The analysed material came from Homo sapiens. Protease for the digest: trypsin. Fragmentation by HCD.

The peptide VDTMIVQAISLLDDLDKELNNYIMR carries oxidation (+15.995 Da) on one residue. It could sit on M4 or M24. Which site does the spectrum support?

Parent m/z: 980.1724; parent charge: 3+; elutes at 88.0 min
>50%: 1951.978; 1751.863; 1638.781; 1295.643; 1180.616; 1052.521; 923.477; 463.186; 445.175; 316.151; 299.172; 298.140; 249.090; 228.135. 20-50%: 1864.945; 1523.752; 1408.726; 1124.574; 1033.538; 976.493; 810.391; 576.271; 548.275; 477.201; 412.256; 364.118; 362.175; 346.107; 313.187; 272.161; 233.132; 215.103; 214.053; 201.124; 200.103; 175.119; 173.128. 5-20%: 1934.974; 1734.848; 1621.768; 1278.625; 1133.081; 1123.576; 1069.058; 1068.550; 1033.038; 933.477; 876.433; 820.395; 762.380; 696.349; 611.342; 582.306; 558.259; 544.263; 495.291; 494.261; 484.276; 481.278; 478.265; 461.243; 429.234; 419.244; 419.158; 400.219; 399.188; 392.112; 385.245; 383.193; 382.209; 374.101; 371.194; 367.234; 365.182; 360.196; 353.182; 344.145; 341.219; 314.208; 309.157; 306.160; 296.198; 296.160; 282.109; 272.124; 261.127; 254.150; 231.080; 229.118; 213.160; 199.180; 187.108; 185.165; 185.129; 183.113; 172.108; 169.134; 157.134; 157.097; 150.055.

The modification must be on M4, not on M24, to fit b4 at 463.186, y9 at 1180.616 and y13 at 1638.781. The answer is M4, corresponding to VDTM[Oxidation]IVQAISLLDDLDKELNNYIMR.

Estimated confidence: firm, 99%
What each peak is: 157.134 internal-AI-28; 172.108 internal-QA-28; 173.128 internal-IS-28; 175.119 y1; 183.113 internal-IS-18; 185.129 internal-AI; 185.165 internal-IV-28; 187.108 a2; 200.103 internal-QA; 201.124 internal-IS; 213.160 internal-IV; 215.103 b2; 228.135 internal-VQ; 229.118 internal-LD; 231.080 internal-TM[Oxidation]-18; 233.132 internal-M[Oxidation]I-28; 249.090 internal-TM[Oxidation]; 254.150 internal-AIS-18; 261.127 internal-M[Oxidation]I; 272.161 internal-AIS; 296.198 internal-ISL-18; 298.140 b3-18; 299.172 internal-VQA; 306.160 y2; 313.187 internal-QAI; 314.208 internal-ISL; 316.151 b3; 341.219 internal-IVQ; 344.145 internal-LDD; 346.107 internal-DTM[Oxidation]-18; 360.196 internal-M[Oxidation]IV; 362.175 internal-TM[Oxidation]I; 364.118 internal-DTM[Oxidation]; 385.245 internal-AISL; 399.188 b4-64; 400.219 internal-QAIS; 412.256 internal-IVQA; 419.244 y3; 429.234 internal-SLLD; 445.175 b4-18; 461.243 internal-TM[Oxidation]IV; 463.186 b4; 477.201 internal-DTM[Oxidation]I; 548.275 a5; 558.259 b5-18; 576.271 b5; 582.306 y4; 611.342 b6-64; 696.349 y5; 762.380 y12^2+; 810.391 y6; 876.433 y14^2+; 923.477 y7; 976.493 y16^2+; 1033.038 y17^2+; 1033.538 y17^2+ iso1; 1052.521 y8; 1068.550 y18^2+; 1069.058 y18^2+ iso1; 1123.576 y19-18^2+; 1180.616 y9; 1278.625 y10-17; 1295.643 y10; 1408.726 y11; 1523.752 y12; 1638.781 y13; 1734.848 y14-17; 1751.863 y14; 1864.945 y15; 1951.978 y16